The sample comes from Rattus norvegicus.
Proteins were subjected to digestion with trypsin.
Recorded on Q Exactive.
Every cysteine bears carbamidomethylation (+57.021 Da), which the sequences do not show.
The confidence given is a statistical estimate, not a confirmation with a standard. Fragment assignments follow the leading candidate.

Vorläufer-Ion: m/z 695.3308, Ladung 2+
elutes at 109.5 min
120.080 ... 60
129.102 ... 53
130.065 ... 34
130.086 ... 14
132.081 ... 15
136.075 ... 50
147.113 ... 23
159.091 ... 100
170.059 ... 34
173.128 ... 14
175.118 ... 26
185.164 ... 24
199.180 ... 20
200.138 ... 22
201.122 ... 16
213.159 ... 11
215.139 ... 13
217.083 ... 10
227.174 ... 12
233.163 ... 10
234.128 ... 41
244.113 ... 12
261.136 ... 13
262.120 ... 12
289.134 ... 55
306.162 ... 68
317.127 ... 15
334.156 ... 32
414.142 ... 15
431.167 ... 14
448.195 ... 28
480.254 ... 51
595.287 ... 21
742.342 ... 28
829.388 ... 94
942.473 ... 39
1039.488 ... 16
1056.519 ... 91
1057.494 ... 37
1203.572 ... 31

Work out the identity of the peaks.
y(1) +R: 175.118
y(4) +TFG: 480.254
y(5) +D: 595.287
y(6) +F: 742.342
y(7) +S: 829.388
y(8) +I: 942.473
y(9) +N: 1056.519
y(10) +F: 1203.572
b(2) +WF: 334.156
b(3) +N: 448.195
y(9)-NH3: 1039.488
b(3)-NH3: 431.167
a(2): 306.162
internal-IS-CO: 173.128
internal-IS: 201.122
internal-DT: 217.083
internal-FN: 262.120
immonium F: 120.080
immonium W: 159.091

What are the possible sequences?
WFNISFDTFGR (99%)

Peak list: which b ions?
b2 and b3.

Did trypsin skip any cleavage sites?
Count: 0.

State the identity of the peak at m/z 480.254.
m/z 480.254 is identified as y(4), representing the last 4 residues (TFGR), charge 1+.

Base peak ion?
The peak at m/z 159.091 is immonium W: the immonium ion of tryptophan.